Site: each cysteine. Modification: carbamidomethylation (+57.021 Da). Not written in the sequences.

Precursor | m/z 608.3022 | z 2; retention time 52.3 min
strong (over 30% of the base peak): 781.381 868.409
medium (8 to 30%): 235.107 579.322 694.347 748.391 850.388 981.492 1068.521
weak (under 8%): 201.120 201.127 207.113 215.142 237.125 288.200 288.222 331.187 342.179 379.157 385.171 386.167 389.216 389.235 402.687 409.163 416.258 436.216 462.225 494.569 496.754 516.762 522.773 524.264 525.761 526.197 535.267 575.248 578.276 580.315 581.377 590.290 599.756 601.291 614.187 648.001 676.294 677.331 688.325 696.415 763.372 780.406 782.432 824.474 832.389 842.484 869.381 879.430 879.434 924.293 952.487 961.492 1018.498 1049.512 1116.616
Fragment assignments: {"y7": 868.409, "y6": 781.381, "y8": 981.492, "y9": 1068.521, "y4": 579.322, "y5": 694.347, "y7-H2O": 850.388, "b2": 235.107, "y2": 288.200, "y6-H2O": 763.372, "int SI": 201.120, "y9-H2O^2": 525.761, "y3": 416.258, "a2": 207.113}
Matches:
#1 FSISSDYQLR [near certain]
PTMs: none | Elemental formula: C54H82N14O18 | Error: -2.7 ppm | Cleavages seen: 8 of 9 | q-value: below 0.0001 | Source protein: Endopin 2C (Q32T06) | Protein positions: 309-318 | Order not shown by the fragments: L9-R10

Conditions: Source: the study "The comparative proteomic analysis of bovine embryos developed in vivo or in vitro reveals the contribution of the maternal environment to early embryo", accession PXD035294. The biological source of the sample is Bos taurus. Experimental condition: material: pool of 4 embryos; time: 4-6 cell stage. Protein digestion was performed with trypsin. The instrument was timsTOF.